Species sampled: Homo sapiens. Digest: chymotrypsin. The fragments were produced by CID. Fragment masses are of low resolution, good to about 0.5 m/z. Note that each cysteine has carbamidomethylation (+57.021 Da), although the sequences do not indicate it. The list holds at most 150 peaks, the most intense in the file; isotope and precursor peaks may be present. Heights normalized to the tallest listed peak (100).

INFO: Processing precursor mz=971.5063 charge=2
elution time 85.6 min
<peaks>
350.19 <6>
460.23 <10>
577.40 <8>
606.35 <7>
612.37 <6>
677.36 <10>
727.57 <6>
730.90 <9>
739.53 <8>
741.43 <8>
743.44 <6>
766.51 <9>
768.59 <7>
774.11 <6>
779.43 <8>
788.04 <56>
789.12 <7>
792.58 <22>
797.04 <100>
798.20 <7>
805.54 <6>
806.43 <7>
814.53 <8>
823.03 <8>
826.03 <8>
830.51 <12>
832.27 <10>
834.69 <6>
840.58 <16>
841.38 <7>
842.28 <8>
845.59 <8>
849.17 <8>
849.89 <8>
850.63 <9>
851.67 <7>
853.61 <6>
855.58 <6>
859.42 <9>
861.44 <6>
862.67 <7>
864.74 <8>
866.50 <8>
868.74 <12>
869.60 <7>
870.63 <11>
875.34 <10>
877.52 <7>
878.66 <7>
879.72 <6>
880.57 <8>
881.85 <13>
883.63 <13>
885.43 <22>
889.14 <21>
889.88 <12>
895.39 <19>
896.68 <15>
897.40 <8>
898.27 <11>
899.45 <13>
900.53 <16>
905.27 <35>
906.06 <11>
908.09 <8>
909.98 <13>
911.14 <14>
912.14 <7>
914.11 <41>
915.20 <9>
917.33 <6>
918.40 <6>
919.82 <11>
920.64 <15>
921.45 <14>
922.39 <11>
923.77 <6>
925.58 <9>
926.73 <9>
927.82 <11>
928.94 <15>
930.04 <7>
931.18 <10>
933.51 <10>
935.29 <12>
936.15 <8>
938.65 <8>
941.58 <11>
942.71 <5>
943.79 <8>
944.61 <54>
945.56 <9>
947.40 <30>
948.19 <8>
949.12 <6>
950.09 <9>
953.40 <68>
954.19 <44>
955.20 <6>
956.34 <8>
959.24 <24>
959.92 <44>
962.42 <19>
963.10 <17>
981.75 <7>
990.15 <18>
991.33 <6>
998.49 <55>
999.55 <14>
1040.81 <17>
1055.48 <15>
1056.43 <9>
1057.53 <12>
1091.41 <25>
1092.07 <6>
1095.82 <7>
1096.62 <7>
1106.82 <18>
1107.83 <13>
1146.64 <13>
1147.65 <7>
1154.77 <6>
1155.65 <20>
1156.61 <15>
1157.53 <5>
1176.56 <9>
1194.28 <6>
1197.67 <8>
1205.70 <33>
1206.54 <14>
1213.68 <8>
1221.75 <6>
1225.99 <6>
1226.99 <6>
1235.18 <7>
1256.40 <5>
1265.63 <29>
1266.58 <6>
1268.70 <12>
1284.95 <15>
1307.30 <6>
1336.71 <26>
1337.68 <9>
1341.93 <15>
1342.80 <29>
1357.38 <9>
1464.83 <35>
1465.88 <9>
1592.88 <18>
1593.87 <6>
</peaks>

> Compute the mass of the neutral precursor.
Neutral mass: 1940.998 Da; formula: (m/z − 1.00728) × 2.

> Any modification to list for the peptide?
Nope.

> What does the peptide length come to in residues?
17 residues in total.

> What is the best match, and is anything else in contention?
DQDEIQRLPGLAKQPSF (prob. 0.99)

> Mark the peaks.
797.04 [b14^2]; 998.49 [b8]; 944.61 [y9]; 914.11 [y16^2]; 1464.83 [b13]; 1265.63 [b11]; 1336.71 [b12]; 792.58 [y14^2]; 885.43 [b7]; 1592.88 [b14]; 999.55 [b8 13C]; 1057.53 [y10]; 830.51 [y8-NH3]; 677.36 [y6]; 460.23 [a4 or y4-H2O]; 1337.68 [b12 13C]; 1465.88 [b13 13C]; 945.56 [y9 13C]; 1213.68 [y11]; 606.35 [y5]; 350.19 [y3]; 1593.87 [b14 13C]; 1266.58 [b11 13C]